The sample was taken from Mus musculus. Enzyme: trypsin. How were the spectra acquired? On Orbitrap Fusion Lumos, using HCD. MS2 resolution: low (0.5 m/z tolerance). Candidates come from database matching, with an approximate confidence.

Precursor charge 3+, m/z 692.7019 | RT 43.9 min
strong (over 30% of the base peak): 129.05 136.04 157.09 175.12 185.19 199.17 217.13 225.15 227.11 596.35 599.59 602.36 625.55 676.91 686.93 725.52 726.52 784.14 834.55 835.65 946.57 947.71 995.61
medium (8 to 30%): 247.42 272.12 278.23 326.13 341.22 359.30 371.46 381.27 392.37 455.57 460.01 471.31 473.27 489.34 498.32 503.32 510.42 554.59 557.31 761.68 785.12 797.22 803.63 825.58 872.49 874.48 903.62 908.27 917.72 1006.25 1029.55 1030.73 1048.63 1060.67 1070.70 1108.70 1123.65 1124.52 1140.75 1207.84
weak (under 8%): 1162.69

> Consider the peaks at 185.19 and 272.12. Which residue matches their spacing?
Between the peaks lies a gap of 86.93, matching serine (S), for which the residue mass is 87.03.

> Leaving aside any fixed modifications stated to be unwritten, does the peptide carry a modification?
No modification to report.

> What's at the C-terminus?
That is arginine (R).

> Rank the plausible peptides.
AISHTDVFVSTPVLDRYR
Conf.: 99%

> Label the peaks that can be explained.
Imm-Y 136.04; a2 or y1-H2O 157.09; y1 175.12; b2 185.19; b3 272.12; a4 381.27; y7++ 460.01; b5 or y8++ 510.42; y15+++ 602.36; b6 or y16-H2O+++ 625.55; y11++ 676.91; p-H2O+++ 686.93; b14-H2O++ 725.52; y12++ 726.52; y13++ 784.14; y14-H2O++ 825.58; y14++ 834.55; y16++ 946.57

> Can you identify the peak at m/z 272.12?
The peak at m/z 272.12 belongs to b3, i.e. the first 3 residues (AIS), charge 1+.